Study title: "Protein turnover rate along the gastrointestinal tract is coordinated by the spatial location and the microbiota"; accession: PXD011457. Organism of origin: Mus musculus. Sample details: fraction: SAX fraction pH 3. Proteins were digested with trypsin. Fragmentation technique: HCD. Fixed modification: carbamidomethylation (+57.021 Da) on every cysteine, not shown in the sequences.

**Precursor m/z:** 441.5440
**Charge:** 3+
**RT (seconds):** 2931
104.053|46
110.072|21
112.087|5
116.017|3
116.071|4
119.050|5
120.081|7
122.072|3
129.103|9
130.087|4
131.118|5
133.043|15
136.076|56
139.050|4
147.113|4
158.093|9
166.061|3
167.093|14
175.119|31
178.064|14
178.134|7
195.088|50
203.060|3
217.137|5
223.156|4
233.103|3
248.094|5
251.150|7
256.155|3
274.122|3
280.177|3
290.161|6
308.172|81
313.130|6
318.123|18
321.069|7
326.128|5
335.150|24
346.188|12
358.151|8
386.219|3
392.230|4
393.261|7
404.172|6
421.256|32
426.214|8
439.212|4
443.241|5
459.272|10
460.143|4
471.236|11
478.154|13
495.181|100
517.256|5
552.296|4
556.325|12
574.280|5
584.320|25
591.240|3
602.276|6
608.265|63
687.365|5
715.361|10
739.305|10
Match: GHLLYMLCCR
Match confidence: very strong, 99%
Other contenders: none
PTMs: only the fixed ones
Mass error: +0.6 ppm
Share of listed intensity explained: 78%
Backbone bonds with an ion: 8 of 9
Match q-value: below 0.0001
Measured neutral mass: 1321.610 Da
Residues the ladder does not order: G1-H2
Annotation:
mz,ion
175.119,y1+
335.150,y2+
495.181,y3+
248.094,y3++
608.265,y4+
739.305,y5+
195.088,b2+
308.172,b3+
421.256,b4+
584.320,b5+
715.361,b6+
158.093,y1-NH3+
318.123,y2-NH3+
478.154,y3-NH3+
591.240,y4-NH3+
290.161,b3-H2O+
167.093,a2+
280.177,a3+
393.261,a4+
556.325,a5+
687.365,a6+
223.156,int(HL-CO)
251.150,int(HL)
274.122,int(LC)
321.069,int(CC)
104.053,imm M
110.072,imm H
112.087,imm R-NH3
133.043,imm C(cam)
136.076,imm Y